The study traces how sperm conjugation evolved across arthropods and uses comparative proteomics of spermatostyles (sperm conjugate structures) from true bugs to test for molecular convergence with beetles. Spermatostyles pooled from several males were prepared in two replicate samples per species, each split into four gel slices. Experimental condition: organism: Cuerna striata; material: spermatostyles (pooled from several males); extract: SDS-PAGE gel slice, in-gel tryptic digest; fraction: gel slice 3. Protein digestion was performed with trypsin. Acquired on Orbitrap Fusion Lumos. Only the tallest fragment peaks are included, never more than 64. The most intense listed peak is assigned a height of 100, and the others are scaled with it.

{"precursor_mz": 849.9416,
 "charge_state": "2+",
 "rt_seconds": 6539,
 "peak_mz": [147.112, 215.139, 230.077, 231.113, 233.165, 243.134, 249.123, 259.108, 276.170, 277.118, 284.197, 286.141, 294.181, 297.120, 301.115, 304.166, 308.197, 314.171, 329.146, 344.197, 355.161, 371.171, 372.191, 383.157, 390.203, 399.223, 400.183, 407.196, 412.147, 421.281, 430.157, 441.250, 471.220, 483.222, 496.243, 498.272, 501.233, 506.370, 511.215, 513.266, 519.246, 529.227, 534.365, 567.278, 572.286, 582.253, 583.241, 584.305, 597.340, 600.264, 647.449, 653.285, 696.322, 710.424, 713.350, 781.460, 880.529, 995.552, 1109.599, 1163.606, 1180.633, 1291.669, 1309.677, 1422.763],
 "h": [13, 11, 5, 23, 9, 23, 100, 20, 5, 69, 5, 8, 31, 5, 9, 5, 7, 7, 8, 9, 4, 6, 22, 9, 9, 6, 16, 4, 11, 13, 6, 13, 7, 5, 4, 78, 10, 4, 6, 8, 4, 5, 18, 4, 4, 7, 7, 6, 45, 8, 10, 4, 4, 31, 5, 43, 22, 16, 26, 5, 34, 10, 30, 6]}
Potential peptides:
* EFIEANDVALVGFFK 0.99
Modifications: none | Elemental formula: C81H119N17O23 | Calculated monoisotopic mass: 1697.8665 Da | Error: +1.3 ppm | Share of listed intensity explained: 78% | Measured neutral mass: 1697.869 Da
Fragment assignments:
y1 +K: 147.11
y2 +F: 294.18
y3 +F: 441.25
y4 +G: 498.27
y5 +V: 597.34
y6 +L: 710.42
y7 +A: 781.46
y8 +V: 880.53
y9 +D: 995.55
y10 +N: 1109.60
y11 +A: 1180.63
y12 +E: 1309.68
y13 +I: 1422.76
b2 +EF: 277.12
b3 +I: 390.20
b4 +E: 519.25
y2-H2O: 276.17
y11-NH3: 1163.61
y12-H2O: 1291.67
b2-H2O: 259.11
b3-H2O: 372.19
b4-H2O: 501.23
a2: 249.12
IE-CO internal: 215.14
ND internal: 230.08
IE internal: 243.13
VAL internal: 284.20
DVA internal: 286.14
AND internal: 301.12
VGF internal: 304.17
IEA internal: 314.17
NDV internal: 329.15
DVAL internal: 399.22
ANDV internal: 400.18
EAND internal: 430.16